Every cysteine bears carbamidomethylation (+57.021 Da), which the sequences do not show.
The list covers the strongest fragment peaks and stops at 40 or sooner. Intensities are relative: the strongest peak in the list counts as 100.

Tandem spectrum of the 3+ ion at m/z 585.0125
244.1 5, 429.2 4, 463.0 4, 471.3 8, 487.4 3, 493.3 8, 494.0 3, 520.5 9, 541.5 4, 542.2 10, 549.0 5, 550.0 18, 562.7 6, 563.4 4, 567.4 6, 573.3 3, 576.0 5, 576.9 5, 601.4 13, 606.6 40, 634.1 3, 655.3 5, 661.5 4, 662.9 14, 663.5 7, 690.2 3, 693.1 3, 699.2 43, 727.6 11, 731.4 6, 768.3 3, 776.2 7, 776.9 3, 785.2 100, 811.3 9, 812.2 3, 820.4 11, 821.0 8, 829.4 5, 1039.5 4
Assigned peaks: y(4)^2 at 244.1; b(4) at 429.2; b(8)^2 at 463.0; y(4) at 487.4; y(8)^2 at 493.3; b(9)^2 at 520.5; b(5) at 542.2; y(9)^2 at 550.0; b(10)^2 at 576.9; y(5) at 601.4; y(10)^2 at 606.6; b(11)^2 at 634.1; b(6) at 655.3; y(11)^2 at 662.9; y(12)^2 at 727.6; b(7) at 768.3; y(13)^2 at 785.2; b(14)^2 at 811.3; y(14)^2 at 820.4; y(7) at 829.4; b(9) at 1039.5
Best match: LADEIIIRDLNIKIN
Probability correct: 99%
Theoretical neutral mass: 1752.0145 Da | Precursor error: +0.6 ppm | Explained intensity: 68% | Protein: Uromodulin (UMOD, P07911) | Location: 408-422 | Organism: Homo sapiens | Precursor neutral mass: 1752.016 Da | Cleavage: one end was not made by the enzyme

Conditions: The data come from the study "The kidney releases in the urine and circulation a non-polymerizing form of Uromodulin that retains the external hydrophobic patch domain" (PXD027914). Source species: Homo sapiens. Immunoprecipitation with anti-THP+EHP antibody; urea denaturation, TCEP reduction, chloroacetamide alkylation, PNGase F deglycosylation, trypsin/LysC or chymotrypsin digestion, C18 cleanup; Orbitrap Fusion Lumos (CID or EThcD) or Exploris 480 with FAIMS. Experimental condition: method: Orbitrap Fusion Lumos, chymotrypsin digest, CID. Digestion was done with chymotrypsin. The data were collected using CID fragmentation. Fragment m/z values are accurate only to about 0.5.